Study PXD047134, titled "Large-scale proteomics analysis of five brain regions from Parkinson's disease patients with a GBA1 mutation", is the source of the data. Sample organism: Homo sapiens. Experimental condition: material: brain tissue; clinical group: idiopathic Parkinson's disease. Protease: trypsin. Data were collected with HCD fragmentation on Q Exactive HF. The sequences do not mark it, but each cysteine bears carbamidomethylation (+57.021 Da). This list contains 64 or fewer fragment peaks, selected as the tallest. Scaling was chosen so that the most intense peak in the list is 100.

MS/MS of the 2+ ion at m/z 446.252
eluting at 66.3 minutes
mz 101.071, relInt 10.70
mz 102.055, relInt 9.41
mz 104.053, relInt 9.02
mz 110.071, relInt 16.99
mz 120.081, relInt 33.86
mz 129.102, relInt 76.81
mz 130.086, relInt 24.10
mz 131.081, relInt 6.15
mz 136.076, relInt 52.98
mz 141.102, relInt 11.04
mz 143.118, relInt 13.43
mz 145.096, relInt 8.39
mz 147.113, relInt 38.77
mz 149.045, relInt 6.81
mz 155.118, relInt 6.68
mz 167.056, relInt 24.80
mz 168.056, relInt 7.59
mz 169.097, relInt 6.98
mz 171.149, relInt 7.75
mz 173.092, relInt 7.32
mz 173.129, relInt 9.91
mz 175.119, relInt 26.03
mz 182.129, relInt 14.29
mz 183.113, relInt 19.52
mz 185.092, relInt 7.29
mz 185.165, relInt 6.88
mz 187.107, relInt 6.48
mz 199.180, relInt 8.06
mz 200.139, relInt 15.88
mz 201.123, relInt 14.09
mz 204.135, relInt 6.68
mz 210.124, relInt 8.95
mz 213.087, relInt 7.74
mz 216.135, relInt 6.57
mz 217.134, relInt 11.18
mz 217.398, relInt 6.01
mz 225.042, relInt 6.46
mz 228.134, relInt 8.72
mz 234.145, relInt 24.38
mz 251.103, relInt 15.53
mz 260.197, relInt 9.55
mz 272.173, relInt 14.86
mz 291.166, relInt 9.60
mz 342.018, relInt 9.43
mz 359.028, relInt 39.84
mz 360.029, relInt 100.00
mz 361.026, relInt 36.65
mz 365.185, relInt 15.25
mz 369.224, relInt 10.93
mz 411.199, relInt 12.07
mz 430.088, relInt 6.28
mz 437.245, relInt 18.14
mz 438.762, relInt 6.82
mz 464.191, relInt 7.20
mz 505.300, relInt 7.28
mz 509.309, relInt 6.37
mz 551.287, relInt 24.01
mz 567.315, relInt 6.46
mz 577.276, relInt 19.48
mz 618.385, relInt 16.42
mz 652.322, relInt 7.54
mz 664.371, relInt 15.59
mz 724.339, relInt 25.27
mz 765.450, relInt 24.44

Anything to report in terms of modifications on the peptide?
The answer is no.

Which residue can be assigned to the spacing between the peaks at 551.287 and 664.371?
The gap is 113.084, which matches leucine or isoleucine (L/I), residue mass 113.084.

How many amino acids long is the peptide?
8 residues long.

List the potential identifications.
QVLSVMSK (99%)

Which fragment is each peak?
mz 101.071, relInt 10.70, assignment a1
mz 102.055, relInt 9.41, assignment ?
mz 104.053, relInt 9.02, assignment imm. M
mz 110.071, relInt 16.99, assignment ?
mz 120.081, relInt 33.86, assignment ?
mz 129.102, relInt 76.81, assignment y1-H2O
mz 130.086, relInt 24.10, assignment y1-NH3
mz 131.081, relInt 6.15, assignment ?
mz 136.076, relInt 52.98, assignment ?
mz 141.102, relInt 11.04, assignment ?
mz 143.118, relInt 13.43, assignment ?
mz 145.096, relInt 8.39, assignment ?
mz 147.113, relInt 38.77, assignment y1
mz 149.045, relInt 6.81, assignment ?
mz 155.118, relInt 6.68, assignment ?
mz 167.056, relInt 24.80, assignment ?
mz 168.056, relInt 7.59, assignment ?
mz 169.097, relInt 6.98, assignment ?
mz 171.149, relInt 7.75, assignment ?
mz 173.092, relInt 7.32, assignment ?
mz 173.129, relInt 9.91, assignment ?
mz 175.119, relInt 26.03, assignment ?
mz 182.129, relInt 14.29, assignment ?
mz 183.113, relInt 19.52, assignment ?
mz 185.092, relInt 7.29, assignment ?
mz 185.165, relInt 6.88, assignment ?
mz 187.107, relInt 6.48, assignment ?
mz 199.180, relInt 8.06, assignment ?
mz 200.139, relInt 15.88, assignment a2
mz 201.123, relInt 14.09, assignment ?
mz 204.135, relInt 6.68, assignment ?
mz 210.124, relInt 8.95, assignment b2-H2O
mz 213.087, relInt 7.74, assignment ?
mz 216.135, relInt 6.57, assignment y2-H2O
mz 217.134, relInt 11.18, assignment ?
mz 217.398, relInt 6.01, assignment ?
mz 225.042, relInt 6.46, assignment ?
mz 228.134, relInt 8.72, assignment b2
mz 234.145, relInt 24.38, assignment y2
mz 251.103, relInt 15.53, assignment ?
mz 260.197, relInt 9.55, assignment ?
mz 272.173, relInt 14.86, assignment ?
mz 291.166, relInt 9.60, assignment ?
mz 342.018, relInt 9.43, assignment ?
mz 359.028, relInt 39.84, assignment ?
mz 360.029, relInt 100.00, assignment ?
mz 361.026, relInt 36.65, assignment ?
mz 365.185, relInt 15.25, assignment y3
mz 369.224, relInt 10.93, assignment ?
mz 411.199, relInt 12.07, assignment ?
mz 430.088, relInt 6.28, assignment ?
mz 437.245, relInt 18.14, assignment parent-H2O^2
mz 438.762, relInt 6.82, assignment ?
mz 464.191, relInt 7.20, assignment ?
mz 505.300, relInt 7.28, assignment ?
mz 509.309, relInt 6.37, assignment b5-H2O
mz 551.287, relInt 24.01, assignment y5
mz 567.315, relInt 6.46, assignment ?
mz 577.276, relInt 19.48, assignment ?
mz 618.385, relInt 16.42, assignment ?
mz 652.322, relInt 7.54, assignment ?
mz 664.371, relInt 15.59, assignment y6
mz 724.339, relInt 25.27, assignment ?
mz 765.450, relInt 24.44, assignment ?

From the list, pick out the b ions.
b2.

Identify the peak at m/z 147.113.
The peak at m/z 147.113 is y1: the last residue (K), charge 1+.

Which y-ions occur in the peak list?
y1, y2, y3, y5 and y6.

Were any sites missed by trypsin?
No missed sites.